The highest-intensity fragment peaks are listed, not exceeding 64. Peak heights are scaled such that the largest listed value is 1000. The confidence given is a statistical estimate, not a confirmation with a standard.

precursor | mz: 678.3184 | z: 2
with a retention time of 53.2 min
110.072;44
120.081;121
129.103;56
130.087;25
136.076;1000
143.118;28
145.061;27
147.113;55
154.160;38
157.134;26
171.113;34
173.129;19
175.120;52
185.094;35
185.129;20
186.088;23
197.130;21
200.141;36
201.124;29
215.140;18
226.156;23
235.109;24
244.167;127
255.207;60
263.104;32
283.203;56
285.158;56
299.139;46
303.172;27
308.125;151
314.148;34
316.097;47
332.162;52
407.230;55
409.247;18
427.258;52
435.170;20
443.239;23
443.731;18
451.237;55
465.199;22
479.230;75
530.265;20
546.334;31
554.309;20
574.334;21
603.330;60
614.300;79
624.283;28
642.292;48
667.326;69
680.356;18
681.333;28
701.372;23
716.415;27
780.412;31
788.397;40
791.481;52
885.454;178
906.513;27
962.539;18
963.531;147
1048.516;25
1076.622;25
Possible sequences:
#1 SGYYPSFFYPK (confidence 99%)
PTMs: none | Elemental formula: C69H86N12O17 | Precursor mass error: -0.8 ppm | Intensity explained: 56% | Cleavages seen: 8 of 10 | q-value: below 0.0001 | Residues whose order the peaks leave open: S1-G2
Peak identities: y1 at 147.113 | y2 at 244.167 | y3 at 407.230 | y5 at 701.372 | y6 at 788.397 | y7 at 885.454 | y8 at 1048.516 | b2 at 145.061 | b3 at 308.125 | y1-H2O at 129.103 | y1-NH3 at 130.087 | y2-H2O at 226.156 | PS internal at 185.094 | SF internal at 235.109 | PSF internal at 332.162 | PSFF internal at 479.230 | PSFFY internal at 642.292 | immonium F at 120.081 | immonium Y at 136.076

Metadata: Proteolysis was carried out with trypsin. Frag. method: HCD.